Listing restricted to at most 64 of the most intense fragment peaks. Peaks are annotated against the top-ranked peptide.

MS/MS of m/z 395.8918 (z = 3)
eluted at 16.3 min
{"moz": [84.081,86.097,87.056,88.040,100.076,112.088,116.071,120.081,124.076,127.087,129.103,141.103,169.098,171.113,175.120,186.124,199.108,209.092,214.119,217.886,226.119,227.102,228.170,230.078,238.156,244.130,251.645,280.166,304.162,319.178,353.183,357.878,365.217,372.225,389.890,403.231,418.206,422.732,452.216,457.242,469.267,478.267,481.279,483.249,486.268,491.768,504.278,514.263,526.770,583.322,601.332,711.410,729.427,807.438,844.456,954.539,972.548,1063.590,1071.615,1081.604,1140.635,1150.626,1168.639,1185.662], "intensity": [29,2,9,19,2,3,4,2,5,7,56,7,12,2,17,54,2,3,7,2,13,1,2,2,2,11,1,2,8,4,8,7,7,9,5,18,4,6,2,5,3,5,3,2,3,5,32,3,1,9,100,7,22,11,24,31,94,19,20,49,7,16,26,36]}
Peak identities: y1 175.120, y2 304.162, y3 403.231, y4 504.278, y5 601.332, y6 729.427, y6(2+) 365.217, y7 844.456, y7(2+) 422.732, y8 972.548, y9 1071.615, y9(3+) 357.878, b2 214.119, b4 457.242, y4-H2O 486.268, y4-NH3(2+) 244.130, y5-H2O 583.322, y6-H2O 711.410, y8-H2O 954.539, y8-NH3(2+) 478.267, a1 87.056, a2 186.124, precursor-H2O(3+) 389.890, precursor 1185.662, internal PT-CO 171.113, internal PT 199.108, internal VK 228.170, internal KDK 372.225, imm K-NH3 84.081, imm D 88.040, imm R-NH3 112.088
Potential peptides:
- NVKDKPTVER	99%
Formula: C50H88N16O17
Bonds covered: 9 of 9
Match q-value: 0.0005
Observed mass: 1184.654 Da

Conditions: Taxonomy: Homo sapiens. The sample: extract: MHC class I immunoprecipitated peptides. Proteolytic digestion was not part of the sample preparation. Run on orbitrap.